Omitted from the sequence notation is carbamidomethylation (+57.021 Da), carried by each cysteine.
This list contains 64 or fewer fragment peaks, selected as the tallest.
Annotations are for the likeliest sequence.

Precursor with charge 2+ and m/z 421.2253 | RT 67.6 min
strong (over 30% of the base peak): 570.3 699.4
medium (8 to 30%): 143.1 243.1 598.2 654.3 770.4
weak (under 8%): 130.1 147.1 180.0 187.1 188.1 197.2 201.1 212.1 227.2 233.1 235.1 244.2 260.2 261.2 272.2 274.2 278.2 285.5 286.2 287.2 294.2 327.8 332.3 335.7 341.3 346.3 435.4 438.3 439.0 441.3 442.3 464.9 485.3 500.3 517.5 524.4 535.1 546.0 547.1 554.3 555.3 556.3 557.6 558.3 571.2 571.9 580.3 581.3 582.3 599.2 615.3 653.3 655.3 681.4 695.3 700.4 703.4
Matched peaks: b2 143.1 | y1 147.1 | y2-NH3 243.1 | y2 260.2 | b3 272.2 | y4 570.3 | y4 13C 571.2 | b5 582.3 | y5-H2O 681.4 | b6 695.3 | y5 699.4 | y5 13C 700.4 | y6 770.4
Rank 1: AAEYFIK (0.99)
Calculated monoisotopic mass: 840.4382 Da; Error: -2.5 ppm; Bond coverage: 5 of 6; Species: Bdellovibrio bacteriovorus; Neutral mass: 840.436 Da

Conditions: Sample conditions: organism: Bdellovibrio bacteriovorus; material: cells; extract: sucrose gradient top fraction (soluble cytosolic proteins); method: LTQ Orbitrap Velos, CID, 120 min stepped gradient. Digestion: trypsin. Which fragmentation method? CID. MS2 resolution: low (0.5 m/z tolerance).